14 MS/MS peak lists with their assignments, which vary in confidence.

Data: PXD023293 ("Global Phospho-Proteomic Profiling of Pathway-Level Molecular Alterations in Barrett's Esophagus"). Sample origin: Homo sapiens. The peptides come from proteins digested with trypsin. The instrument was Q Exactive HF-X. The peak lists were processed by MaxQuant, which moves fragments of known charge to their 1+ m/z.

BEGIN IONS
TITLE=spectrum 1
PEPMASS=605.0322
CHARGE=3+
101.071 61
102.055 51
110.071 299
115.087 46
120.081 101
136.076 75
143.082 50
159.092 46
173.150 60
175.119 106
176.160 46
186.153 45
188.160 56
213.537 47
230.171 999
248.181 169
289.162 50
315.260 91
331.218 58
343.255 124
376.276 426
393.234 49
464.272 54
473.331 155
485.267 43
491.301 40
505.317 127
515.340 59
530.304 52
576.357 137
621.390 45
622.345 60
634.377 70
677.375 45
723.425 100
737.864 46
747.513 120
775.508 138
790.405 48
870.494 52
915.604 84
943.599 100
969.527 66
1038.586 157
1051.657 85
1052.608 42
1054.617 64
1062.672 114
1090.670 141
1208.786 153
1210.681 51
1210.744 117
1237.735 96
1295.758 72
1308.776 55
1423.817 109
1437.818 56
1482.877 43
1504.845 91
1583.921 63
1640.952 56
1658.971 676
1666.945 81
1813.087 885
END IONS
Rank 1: (+229.16)-TSK(+229.16)PAFFAEK(+229.16) (0.99)
Modified residues: a TMT 6/10/11-plex tag on the N-terminus, a TMT 6/10/11-plex tag on K3 and a TMT 6/10/11-plex tag on K10; Molecular formula: C77[13C]12H140N15[15N]3O21; Precursor error: -0.4 ppm; Explained intensity: 51%; Cleavages seen: 7 of 9; From protein: Annexin A1 (ANXA1, P04083)
Fragment matches:
230.171	intact tag
1813.087	precursor
376.276	y1
1038.586	y7
1090.670	b6
775.508	b3
576.357	y3
505.317	y2
747.513	a3
1062.672	a6
120.081	imm. F
723.425	y4
943.599	b5
1237.735	b7
915.604	a5
331.218	b1
1437.818	b9
1308.776	b8
870.494	y5
102.055	imm. E
1482.877	y9

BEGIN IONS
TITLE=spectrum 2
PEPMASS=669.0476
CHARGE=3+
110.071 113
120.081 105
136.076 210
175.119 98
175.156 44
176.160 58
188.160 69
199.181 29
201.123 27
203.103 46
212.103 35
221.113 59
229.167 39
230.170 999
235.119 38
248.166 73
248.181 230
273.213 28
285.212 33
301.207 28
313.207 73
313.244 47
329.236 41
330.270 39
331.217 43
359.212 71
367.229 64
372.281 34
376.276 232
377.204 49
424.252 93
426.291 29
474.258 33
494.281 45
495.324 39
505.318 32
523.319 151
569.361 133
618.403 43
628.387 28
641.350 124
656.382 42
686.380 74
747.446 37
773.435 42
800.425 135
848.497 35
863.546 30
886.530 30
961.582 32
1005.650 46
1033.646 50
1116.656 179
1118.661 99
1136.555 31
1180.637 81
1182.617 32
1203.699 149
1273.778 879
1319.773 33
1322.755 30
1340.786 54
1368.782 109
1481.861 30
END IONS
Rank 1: (+229.16)-HGVYNPNK(+229.16)IFGVTT (0.99)
Modified residues: a TMT 6/10/11-plex tag on the N-terminus and a TMT 6/10/11-plex tag on K8; Molecular formula: C87[13C]8H147N21[15N]2O24; Precursor error: +0.6 ppm; Explained intensity: 41%; Cleavages seen: 9 of 13; From protein: Malate dehydrogenase, mitochondrial (MDH2, P40926)
Fragment matches:
230.170	intact tag
136.076	imm. Y
523.319	b3
800.425	b5
569.361	int. PNK(+229.16)
110.071	imm. H
1368.782	b8
120.081	imm. F
424.252	b2
686.380	b4
367.229	b1
221.113	y2
1340.786	a8
377.204	y4
203.103	y2-H2O
495.324	a3
1481.861	b9
886.530	int. PNK(+229.16)IFG

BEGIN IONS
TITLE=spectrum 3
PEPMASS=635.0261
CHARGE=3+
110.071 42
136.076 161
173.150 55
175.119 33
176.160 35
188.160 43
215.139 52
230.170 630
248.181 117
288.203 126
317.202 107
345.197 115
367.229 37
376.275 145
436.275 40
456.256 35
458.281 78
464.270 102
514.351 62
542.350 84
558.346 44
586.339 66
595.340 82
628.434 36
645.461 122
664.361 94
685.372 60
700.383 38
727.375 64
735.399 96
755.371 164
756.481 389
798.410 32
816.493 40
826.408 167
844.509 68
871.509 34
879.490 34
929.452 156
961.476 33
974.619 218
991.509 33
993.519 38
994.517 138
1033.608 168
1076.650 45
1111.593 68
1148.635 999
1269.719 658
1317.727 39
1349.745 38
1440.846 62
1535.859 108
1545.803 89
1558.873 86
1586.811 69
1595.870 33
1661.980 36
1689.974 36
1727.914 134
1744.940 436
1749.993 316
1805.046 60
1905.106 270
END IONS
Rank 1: (+229.16)-DLQNNDISELRK(+229.16) (0.99)
Modified residues: a TMT 6/10/11-plex tag on the N-terminus and a TMT 6/10/11-plex tag on K12; Molecular formula: C75[13C]8H141N21[15N]2O27; Precursor error: -0.6 ppm; Explained intensity: 24%; Cleavages seen: 7 of 11; From protein: Biglycan (BGN, P21810)
Fragment matches:
230.170	intact tag
974.619	y6
929.452	b6
376.275	y1
645.461	y3
345.197	b1
317.202	a1
1558.873	y11
458.281	b2
844.509	y5-NH3
586.339	b3
558.346	a3
1317.727	y9
700.383	b4
628.434	y3-NH3

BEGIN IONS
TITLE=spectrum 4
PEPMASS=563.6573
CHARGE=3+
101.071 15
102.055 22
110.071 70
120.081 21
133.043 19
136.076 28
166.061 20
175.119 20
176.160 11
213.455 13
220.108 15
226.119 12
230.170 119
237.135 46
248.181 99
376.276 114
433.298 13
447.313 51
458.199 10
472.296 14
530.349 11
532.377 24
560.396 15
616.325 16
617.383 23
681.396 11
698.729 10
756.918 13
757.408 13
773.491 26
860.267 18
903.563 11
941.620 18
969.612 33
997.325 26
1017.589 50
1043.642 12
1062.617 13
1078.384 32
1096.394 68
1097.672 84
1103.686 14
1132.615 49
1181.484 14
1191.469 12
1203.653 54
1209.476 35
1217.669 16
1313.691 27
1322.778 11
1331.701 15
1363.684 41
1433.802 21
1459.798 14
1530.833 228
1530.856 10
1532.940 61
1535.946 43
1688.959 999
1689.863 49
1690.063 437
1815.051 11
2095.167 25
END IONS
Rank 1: not identified

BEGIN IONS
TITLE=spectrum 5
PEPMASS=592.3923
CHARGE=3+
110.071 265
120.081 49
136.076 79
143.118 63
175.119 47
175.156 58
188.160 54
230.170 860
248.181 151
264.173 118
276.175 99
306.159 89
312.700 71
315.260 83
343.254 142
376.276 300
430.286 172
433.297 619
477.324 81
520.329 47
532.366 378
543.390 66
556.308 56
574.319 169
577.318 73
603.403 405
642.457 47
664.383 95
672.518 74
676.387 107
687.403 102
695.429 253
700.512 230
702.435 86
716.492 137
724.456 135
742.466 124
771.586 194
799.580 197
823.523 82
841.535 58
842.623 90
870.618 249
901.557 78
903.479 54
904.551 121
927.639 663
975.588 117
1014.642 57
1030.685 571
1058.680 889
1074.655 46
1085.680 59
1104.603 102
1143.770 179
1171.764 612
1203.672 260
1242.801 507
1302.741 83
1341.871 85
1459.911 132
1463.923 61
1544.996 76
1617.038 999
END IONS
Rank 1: (+229.16)-LK(+229.16)VAGMLAVGK(+229.16) at M+1 (0.99)
Modified residues: a TMT 6/10/11-plex tag on the N-terminus, a TMT 6/10/11-plex tag on K2 and a TMT 6/10/11-plex tag on K11; Molecular formula: C73[13C]12H151N16[15N]3O18S; Explained intensity: 61%; Cleavages seen: 10 of 10; From protein: Protein-glutamine gamma-glutamyltransferase E (TGM3, Q08188)
Fragment matches:
1058.680	b6
230.170	intact tag
927.639	b5
433.297	y2
1171.764	b7
1030.685	a6
1242.801	b8
603.403	y4
532.366	y3
376.276	y1
870.618	b4
700.512	b2
799.580	b3
771.586	a3
1143.770	a7
343.254	b1
716.492	y5
904.551	y7
975.588	y8
842.623	a4
1341.871	b9
315.260	a1
672.518	a2
1074.655	y9

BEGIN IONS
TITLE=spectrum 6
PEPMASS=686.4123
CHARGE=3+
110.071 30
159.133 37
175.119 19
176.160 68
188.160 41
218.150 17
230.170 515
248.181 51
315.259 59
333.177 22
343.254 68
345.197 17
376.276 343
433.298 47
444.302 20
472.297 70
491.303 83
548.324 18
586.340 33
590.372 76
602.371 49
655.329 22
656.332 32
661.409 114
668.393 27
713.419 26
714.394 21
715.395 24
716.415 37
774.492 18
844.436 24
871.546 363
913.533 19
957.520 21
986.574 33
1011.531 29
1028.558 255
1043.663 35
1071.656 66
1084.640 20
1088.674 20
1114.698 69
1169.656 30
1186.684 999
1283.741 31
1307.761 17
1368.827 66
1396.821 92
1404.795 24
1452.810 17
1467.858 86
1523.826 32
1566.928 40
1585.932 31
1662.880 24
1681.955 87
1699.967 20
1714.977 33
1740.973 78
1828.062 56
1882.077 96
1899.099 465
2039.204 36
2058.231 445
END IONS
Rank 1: (+229.16)-LENQK(+229.16)DPLAVDK(+229.16) (0.99)
Modified residues: a TMT 6/10/11-plex tag on the N-terminus, a TMT 6/10/11-plex tag on K5 and a TMT 6/10/11-plex tag on K12; Molecular formula: C83[13C]12H160N19[15N]3O27; Precursor error: +0.7 ppm; Explained intensity: 60%; Cleavages seen: 11 of 11; From protein: Protein S100-A10 (S100A10, P60903)
Fragment matches:
1186.684	b6
230.170	intact tag
871.546	y6
376.276	y1
661.409	y4
1396.821	b8
1681.955	b11
1467.858	b9
491.303	y2
590.372	y3
472.297	b2
343.254	b1
1071.656	b5
1368.827	a8
315.259	a1
1566.928	b10
1043.663	a5
586.340	b3
1714.977	y11
986.574	y7
1283.741	b7
1585.932	y10
1169.656	b6-NH3
715.395	int. NQK(+229.16)D
714.394	b4
444.302	a2
774.492	y5

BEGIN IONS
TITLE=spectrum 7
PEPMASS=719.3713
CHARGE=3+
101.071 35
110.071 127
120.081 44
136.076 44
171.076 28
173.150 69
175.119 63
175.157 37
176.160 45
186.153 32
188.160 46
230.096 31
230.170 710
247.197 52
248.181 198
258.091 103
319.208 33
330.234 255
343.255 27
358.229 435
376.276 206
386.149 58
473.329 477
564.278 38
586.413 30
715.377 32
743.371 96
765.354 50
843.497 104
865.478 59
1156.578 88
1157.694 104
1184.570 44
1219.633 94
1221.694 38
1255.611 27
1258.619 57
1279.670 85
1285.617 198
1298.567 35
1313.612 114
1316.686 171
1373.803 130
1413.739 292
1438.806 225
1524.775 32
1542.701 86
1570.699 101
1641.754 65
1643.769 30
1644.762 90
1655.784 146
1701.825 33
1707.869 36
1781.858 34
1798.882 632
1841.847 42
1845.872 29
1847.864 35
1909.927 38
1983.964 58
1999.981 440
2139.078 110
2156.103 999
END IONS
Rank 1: (+229.16)-QPC(+57.02)QPPPQEPC(+57.02)IPK(+229.16) with a sodium ion in place of a proton (+21.982 Da); the site is not settled (0.90)
Fragment matches:
2156.103	precursor
230.170	intact tag
1798.882	y13
473.329	y2
358.229	b1
1413.739	y10
330.234	a1
376.276	y1
1285.617	a9
1316.686	y9
1313.612	b9
843.497	y5
1570.699	b11
743.371	b4
1219.633	y8
1542.701	a11
386.149	int. PC(+57.02)Q
101.071	imm. Q
1781.858	y13-NH3
1701.825	y12
1524.775	y11-NH3
715.377	a4
586.413	y3

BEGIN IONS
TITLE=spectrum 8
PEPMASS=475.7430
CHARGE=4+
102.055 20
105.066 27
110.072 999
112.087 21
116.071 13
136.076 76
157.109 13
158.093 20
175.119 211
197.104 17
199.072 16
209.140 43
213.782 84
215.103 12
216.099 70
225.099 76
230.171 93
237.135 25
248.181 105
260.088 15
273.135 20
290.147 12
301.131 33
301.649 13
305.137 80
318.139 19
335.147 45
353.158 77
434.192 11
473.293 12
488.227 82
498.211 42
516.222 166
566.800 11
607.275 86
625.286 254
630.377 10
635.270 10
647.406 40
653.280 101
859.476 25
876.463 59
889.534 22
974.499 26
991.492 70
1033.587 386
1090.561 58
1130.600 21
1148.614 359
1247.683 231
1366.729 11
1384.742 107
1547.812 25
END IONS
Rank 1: HSQYHVDGSLEK(+229.16)DR (0.99)
Modified residues: a TMT 6/10/11-plex tag on K12; Molecular formula: C78[13C]4H127N24[15N]O27; Precursor error: -0.5 ppm; Explained intensity: 85%; Cleavages seen: 10 of 13; From protein: Serine/threonine-protein phosphatase PGAM5, mitochondrial (PGAM5, Q96HS1)
Fragment matches:
110.072	imm. H
1033.587	y7
1148.614	y8
625.286	a5
1247.683	y9
175.119	y1
516.222	b4
1384.742	y10
653.280	b5
230.171	intact tag
488.227	a4
353.158	b3
136.076	imm. Y
225.099	b2
216.099	int. SQ
335.147	b3-H2O
209.140	int. HV-CO
498.211	b4-H2O
647.406	y3
301.131	int. YH
237.135	int. HV
1547.812	y11
889.534	y5
112.087	imm. R-NH3
1130.600	y8-H2O
273.135	int. YH-CO
158.093	y1-NH3
102.055	imm. E
318.139	b5-H2O²⁺
197.104	a2
260.088	int. DGS
157.109	y1-H2O
290.147	y2
473.293	int. K(+229.16)D
215.103	int. VD
1366.729	y10-H2O
434.192	b7²⁺
635.270	b5-H2O
630.377	y3-NH3

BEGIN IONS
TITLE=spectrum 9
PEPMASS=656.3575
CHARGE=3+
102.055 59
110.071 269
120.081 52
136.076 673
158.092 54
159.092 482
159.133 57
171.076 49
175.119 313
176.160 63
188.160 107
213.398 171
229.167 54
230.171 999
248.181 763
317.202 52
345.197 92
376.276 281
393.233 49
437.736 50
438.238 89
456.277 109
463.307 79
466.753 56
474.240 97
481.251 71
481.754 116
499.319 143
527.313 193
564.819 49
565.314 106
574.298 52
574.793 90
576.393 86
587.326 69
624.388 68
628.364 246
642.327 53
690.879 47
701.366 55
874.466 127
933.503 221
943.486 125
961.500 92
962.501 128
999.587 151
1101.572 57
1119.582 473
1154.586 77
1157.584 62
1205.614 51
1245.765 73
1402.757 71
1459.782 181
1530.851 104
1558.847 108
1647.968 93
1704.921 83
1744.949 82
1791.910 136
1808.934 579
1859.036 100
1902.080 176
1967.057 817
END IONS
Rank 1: (+229.16)-DELNTGK(+229.16)GEGVAYR (0.80); or none of these (0.20)
Fragment matches:
230.171	intact tag
1967.057	precursor
136.076	imm. Y
175.119	y1
1459.782	b10
1558.847	b11
565.314	y5
1530.851	a11
474.240	b2
345.197	b1
1402.757	b9
587.326	b3
102.055	imm. E
701.366	b4
158.092	y1-NH3
317.202	a1
690.879	y11²⁺

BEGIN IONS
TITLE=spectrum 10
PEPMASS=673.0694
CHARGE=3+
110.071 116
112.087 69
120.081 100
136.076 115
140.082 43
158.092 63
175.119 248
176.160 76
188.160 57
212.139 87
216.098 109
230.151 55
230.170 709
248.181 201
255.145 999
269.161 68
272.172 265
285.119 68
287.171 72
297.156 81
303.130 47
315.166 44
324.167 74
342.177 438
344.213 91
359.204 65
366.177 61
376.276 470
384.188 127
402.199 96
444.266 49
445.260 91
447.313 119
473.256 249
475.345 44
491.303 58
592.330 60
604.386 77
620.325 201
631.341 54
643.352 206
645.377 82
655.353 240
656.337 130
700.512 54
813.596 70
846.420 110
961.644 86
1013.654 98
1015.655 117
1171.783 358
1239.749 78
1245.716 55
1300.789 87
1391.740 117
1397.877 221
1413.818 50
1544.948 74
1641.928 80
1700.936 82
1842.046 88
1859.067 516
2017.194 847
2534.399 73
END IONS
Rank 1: (+229.16)-NEFPEPIK(+229.16)LDK(+229.16) (0.99)
Modified residues: a TMT 6/10/11-plex tag on the N-terminus, a TMT 6/10/11-plex tag on K8 and a TMT 6/10/11-plex tag on K11; Molecular formula: C85[13C]12H156N17[15N]3O25; Precursor error: -0.0 ppm; Explained intensity: 39%; Cleavages seen: 8 of 10; From protein: Ras-related protein Rab-7a (RAB7A, P51149)
Fragment matches:
2017.194	precursor
230.170	intact tag
376.276	y1
1171.783	y6
473.256	b2
1397.877	y8
620.325	b3
846.420	b5
120.081	imm. F
445.260	a2
344.213	b1
961.644	y4
1641.928	b10
604.386	y3
1544.948	y9
592.330	a3
491.303	y2
1413.818	b8

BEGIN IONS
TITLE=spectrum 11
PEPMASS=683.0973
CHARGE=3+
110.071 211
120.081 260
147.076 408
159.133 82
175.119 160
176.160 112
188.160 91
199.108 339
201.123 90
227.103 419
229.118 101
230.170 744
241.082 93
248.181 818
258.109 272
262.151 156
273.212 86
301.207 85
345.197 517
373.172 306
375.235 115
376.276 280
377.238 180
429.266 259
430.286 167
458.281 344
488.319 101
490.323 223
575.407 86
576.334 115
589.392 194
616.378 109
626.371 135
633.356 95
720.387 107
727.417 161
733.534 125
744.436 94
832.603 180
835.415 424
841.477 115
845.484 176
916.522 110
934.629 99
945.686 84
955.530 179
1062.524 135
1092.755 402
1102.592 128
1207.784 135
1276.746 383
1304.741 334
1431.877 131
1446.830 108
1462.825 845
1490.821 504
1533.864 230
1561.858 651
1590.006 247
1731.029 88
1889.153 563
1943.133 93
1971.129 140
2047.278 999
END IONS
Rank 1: (+229.16)-DLPATIDFIVK(+229.16)K(+229.16) (0.99)
Modified residues: a TMT 6/10/11-plex tag on the N-terminus, a TMT 6/10/11-plex tag on K11 and a TMT 6/10/11-plex tag on K12; Molecular formula: C88[13C]12H166N17[15N]3O24; Precursor error: +0.2 ppm; Explained intensity: 32%; Cleavages seen: 10 of 11; From protein: Gastric triacylglycerol lipase (LIPF, P07098)
Fragment matches:
2047.278	precursor
230.170	intact tag
345.197	b1
1092.755	y5
458.281	b2
376.276	y1
120.081	imm. F
1590.006	y10
832.603	y3
955.530	b7
430.286	a2
727.417	b5
1207.784	y6
626.371	b4
1102.592	b8
733.534	y2
945.686	y4

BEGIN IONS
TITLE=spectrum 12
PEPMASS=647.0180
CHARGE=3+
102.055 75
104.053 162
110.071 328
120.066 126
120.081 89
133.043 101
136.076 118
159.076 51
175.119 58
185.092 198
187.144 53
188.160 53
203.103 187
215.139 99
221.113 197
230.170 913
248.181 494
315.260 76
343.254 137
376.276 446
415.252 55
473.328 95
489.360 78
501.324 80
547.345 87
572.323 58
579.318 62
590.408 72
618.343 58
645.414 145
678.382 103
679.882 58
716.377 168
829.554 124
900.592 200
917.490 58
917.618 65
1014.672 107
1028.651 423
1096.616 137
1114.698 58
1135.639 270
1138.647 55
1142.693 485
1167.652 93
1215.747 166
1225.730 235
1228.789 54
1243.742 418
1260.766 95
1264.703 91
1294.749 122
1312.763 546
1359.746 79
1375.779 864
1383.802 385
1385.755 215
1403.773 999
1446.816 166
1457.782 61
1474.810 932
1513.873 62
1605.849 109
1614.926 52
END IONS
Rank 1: (+229.16)-LK(+229.16)EAQNTC(+57.02)AMLTT (0.99)
Modified residues: a TMT 6/10/11-plex tag on the N-terminus, a TMT 6/10/11-plex tag on K2 and carbamidomethylation on C8; Molecular formula: C76[13C]8H145N19[15N]2O26S2; Precursor error: +0.1 ppm; Explained intensity: 59%; Cleavages seen: 11 of 12; From protein: Dihydrolipoyllysine-residue succinyltransferase component of 2-oxoglutarate dehydrogenase complex, mitochondrial (DLST, P36957)
Fragment matches:
1403.773	b8
1474.810	b9
230.170	intact tag
1375.779	a8
1142.693	b6
1028.651	b5
1243.742	b7
1225.730	b7-H2O
1385.755	b8-H2O
900.592	b4
221.113	y2
203.103	y2-H2O
1215.747	a7
1446.816	a9
104.053	imm. M
343.254	b1
120.066	y1
829.554	b3
1605.849	b10
133.043	imm. C(cam)
215.139	int. LT
315.260	a1
102.055	y1-H2O
1457.782	b9-NH3
1114.698	a6
187.144	int. LT-CO

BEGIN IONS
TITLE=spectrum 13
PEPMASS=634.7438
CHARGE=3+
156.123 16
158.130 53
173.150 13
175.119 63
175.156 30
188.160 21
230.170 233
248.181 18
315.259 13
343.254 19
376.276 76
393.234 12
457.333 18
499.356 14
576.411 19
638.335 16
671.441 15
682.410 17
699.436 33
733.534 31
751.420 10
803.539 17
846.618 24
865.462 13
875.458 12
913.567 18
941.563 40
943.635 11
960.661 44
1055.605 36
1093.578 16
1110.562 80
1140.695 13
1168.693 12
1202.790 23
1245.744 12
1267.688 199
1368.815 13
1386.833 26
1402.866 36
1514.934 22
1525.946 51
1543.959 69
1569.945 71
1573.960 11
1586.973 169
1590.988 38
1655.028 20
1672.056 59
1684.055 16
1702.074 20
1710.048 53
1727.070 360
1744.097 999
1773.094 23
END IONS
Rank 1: (+229.16)-LRAEIENIK(+229.16)K(+229.16) at M+1 (0.90)
Modified residues: a TMT 6/10/11-plex tag on the N-terminus, a TMT 6/10/11-plex tag on K9 and a TMT 6/10/11-plex tag on K10; Molecular formula: C77[13C]12H156N19[15N]3O22; Explained intensity: 23%; Cleavages seen: 7 of 9; From protein: Keratin, type II cytoskeletal 4 (KRT4, P19013)
Fragment matches:
230.170	intact tag
376.276	y1
1525.946	b9
960.661	y4
941.563	b6
1402.866	y8
1055.605	b7
699.436	b4
733.534	y2
846.618	y3
1202.790	y6
343.254	b1
913.567	a6
682.410	b4-NH3
671.441	a4
499.356	b2
1140.695	a8
315.259	a1
1168.693	b8
943.635	y4-NH3

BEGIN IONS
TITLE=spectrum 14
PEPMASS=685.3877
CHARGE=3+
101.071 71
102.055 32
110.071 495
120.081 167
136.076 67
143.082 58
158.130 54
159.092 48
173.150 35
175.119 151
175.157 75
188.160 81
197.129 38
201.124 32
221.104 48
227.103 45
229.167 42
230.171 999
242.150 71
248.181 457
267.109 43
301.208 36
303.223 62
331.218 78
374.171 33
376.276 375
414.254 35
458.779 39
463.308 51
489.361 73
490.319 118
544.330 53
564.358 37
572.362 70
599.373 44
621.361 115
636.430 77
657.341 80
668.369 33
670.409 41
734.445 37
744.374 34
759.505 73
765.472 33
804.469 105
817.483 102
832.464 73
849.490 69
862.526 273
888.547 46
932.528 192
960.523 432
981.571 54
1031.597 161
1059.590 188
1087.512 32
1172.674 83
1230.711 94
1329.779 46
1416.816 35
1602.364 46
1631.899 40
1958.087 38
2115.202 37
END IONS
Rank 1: (+229.16)-RGQNFQVLM(+15.99)IMNK(+229.16) at M+1 (0.99)
Modified residues: a TMT 6/10/11-plex tag on the N-terminus, oxidation on M9 and a TMT 6/10/11-plex tag on K13; Molecular formula: C84[13C]8H155N23[15N]2O23S2; Explained intensity: 47%; Cleavages seen: 8 of 12; From protein: Protein-glutamine gamma-glutamyltransferase E (TGM3, Q08188)
Fragment matches:
230.171	intact tag
960.523	b6
376.276	y1
932.528	a6
1059.590	b7
120.081	imm. F
1031.597	a7
490.319	y2
621.361	y3
804.469	a5
817.483	y5-CH4SO
1172.674	b8
832.464	b5
101.071	imm. Q
734.445	y4
668.369	b4-NH3